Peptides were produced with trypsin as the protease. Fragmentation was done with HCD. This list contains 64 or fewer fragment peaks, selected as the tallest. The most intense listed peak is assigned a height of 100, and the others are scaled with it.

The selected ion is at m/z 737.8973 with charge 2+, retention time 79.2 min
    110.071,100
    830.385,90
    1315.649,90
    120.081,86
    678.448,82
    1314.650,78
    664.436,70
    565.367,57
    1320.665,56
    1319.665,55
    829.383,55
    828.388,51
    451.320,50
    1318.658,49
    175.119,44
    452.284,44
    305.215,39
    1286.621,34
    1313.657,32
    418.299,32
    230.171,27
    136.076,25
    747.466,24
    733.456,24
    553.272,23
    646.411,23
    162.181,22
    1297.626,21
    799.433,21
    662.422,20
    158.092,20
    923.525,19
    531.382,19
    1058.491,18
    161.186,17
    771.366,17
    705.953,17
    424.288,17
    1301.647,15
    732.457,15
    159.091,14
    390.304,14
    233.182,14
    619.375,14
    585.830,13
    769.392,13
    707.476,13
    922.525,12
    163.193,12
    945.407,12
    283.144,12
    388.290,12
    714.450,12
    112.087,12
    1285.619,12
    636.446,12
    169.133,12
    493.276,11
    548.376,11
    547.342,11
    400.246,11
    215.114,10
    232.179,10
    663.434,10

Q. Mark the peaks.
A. 175.12 y_1 +R | 553.27 y_5 | 829.38 y_7 +FE | 418.30 b_1 +[TMTpro]-L | 531.38 b_2 +L | 646.41 b_3 +D | 922.53 b_5 +FE | 158.09 y_1-NH3 | 215.11 y_2-NH3 | 390.30 a_1 | 112.09 imm R-NH3 | 120.08 imm F | 305.22 whole tag

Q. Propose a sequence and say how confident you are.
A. [TMTpro]-LLDFEFSSGR
Probability correct: 99%

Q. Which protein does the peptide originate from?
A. GDH/6PGL endoplasmic bifunctional protein (H6PD, O95479), residues 510 to 519.